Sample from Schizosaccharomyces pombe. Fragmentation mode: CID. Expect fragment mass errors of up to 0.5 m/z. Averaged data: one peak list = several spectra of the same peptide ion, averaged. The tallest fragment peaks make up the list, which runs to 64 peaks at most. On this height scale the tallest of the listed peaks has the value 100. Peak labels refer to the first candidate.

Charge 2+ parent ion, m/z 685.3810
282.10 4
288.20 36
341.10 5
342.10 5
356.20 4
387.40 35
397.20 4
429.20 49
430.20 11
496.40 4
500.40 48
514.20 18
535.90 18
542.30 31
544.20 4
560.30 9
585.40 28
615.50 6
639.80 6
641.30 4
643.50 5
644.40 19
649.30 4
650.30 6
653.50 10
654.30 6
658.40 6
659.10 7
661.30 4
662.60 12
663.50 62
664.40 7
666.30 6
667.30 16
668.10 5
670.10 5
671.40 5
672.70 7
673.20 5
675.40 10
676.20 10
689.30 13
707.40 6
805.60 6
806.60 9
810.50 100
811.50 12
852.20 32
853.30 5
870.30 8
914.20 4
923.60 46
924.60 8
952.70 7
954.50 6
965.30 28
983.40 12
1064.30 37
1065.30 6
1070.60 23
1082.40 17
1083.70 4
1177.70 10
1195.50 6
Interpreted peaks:
m/z 288.20: y2 +LR
m/z 387.40: y3 +V
m/z 500.40: y4 +L
m/z 663.50: y5 +Y
m/z 810.50: y6 +F
m/z 923.60: y7 +I
m/z 1070.60: y8 +M(ox)
m/z 535.90: y8++
m/z 585.40: y9++ +V
m/z 560.30: b5
m/z 707.40: b6 +F
m/z 870.30: b7 +Y
m/z 983.40: b8 +L
m/z 282.10: b3-H2O
m/z 429.20: b4-H2O
m/z 542.30: b5-H2O
m/z 689.30: b6-H2O
m/z 1177.70: b10-H2O
m/z 676.20: prec-H2O++
m/z 430.20: b4-H2O isotope
m/z 664.40: y5 isotope
m/z 811.50: y6 isotope
m/z 924.60: y7 isotope
Hits:
* EAVM(ox)IFYLVLR | 99%
PTMs: oxidation on M4; Molecular formula: C65H104N14O16S; Theoretical neutral mass: 1368.7475 Da; Backbone bonds with an ion: 8 of 10; Protein match: Squalene synthase (erg9, P36596); Location: 62-72; Residues the ladder does not order: E1-A2, L10-R11